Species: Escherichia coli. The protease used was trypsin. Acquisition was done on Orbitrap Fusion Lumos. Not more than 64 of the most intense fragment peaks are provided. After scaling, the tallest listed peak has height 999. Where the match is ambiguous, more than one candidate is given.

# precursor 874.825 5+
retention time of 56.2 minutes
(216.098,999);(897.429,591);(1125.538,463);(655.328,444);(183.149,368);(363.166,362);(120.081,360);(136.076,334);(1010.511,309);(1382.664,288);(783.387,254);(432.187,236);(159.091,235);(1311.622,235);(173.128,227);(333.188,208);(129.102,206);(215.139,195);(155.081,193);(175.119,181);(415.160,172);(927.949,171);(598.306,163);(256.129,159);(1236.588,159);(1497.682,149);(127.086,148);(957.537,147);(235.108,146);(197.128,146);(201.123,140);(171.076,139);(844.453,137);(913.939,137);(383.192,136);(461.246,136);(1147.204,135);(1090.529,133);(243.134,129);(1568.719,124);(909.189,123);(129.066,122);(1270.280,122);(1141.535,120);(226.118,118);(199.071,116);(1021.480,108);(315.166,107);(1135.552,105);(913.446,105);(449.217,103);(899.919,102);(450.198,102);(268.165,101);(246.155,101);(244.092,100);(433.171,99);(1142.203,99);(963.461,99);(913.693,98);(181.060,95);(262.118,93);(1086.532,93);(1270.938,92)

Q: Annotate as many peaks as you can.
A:
y1	175.119
y2	246.155
y3	333.188
y4	461.246
y5	598.306
y6	655.328
y7	783.387
y8	897.429
y8(2+)	449.217
y9	1010.511
y10	1125.538
y11	1311.622
y12	1382.664
y13	1497.682
y14	1568.719
y17(2+)	963.461
y30(3+)	1147.204
b2	216.098
b3	363.166
b4	450.198
y7-H2O(2+)	383.192
b2-NH3	199.071
b4-H2O	432.187
b4-NH3	433.171
internal GP-CO	127.086
internal GP	155.081
internal SL-CO	173.128
internal LT-H2O	197.128
internal SL	201.123
internal LT	215.139
internal FS	235.108
internal TGP	256.129
internal NF	262.118
internal GPL	268.165
immonium F	120.081
immonium Y	136.076
immonium W	159.091

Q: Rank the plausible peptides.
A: TNFSLTGPLGDEFSFRLYGNLDKTQADAWDINQGHQSAR [firm]

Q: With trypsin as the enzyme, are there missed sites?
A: 2 skipped, after R16 and K23.